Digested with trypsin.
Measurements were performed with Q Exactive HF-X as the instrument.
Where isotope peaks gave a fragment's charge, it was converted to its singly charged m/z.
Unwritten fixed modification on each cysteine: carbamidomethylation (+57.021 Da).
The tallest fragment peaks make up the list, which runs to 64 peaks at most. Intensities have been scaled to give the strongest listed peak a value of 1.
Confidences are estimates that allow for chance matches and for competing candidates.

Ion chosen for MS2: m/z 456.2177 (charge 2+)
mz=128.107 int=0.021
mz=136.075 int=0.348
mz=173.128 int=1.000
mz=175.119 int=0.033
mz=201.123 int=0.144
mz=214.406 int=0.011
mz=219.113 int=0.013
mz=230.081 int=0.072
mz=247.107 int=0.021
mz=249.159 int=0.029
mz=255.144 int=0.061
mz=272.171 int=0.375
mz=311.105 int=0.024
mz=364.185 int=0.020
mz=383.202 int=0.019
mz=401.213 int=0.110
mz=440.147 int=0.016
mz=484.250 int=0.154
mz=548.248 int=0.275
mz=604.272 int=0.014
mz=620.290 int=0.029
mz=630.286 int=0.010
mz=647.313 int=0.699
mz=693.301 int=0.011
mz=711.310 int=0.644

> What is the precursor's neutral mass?
910.421 Da, i.e. (m/z − 1.00728) × 2.

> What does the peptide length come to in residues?
A total of 7 residues.

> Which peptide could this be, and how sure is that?
1. SLYM[+15.9949]EPR (0.99)

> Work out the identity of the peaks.
a2 173.128
y5-CH4SO 647.313
y5 711.310
y2 272.171
Y immonium 136.075
y4 548.248
y4-CH4SO 484.250
b2 201.123
y3 401.213
y2-NH3 255.144
y1 175.119
internal YM[+15.9949] 311.105
b3 364.185
y3-H2O 383.202
internal YM[+15.9949]E 440.147
y5-H2O 693.301

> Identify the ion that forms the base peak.
m/z: 173.128 | Ion: a2 | Description: the first 2 residues (SL), charge 1+, minus CO

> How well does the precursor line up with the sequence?
Calculation gives m/z 456.2182, hence an error of -1.1 ppm.

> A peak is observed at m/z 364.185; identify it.
That's b3 at m/z 364.185, in other words the first 3 residues (SLY), charge 1+.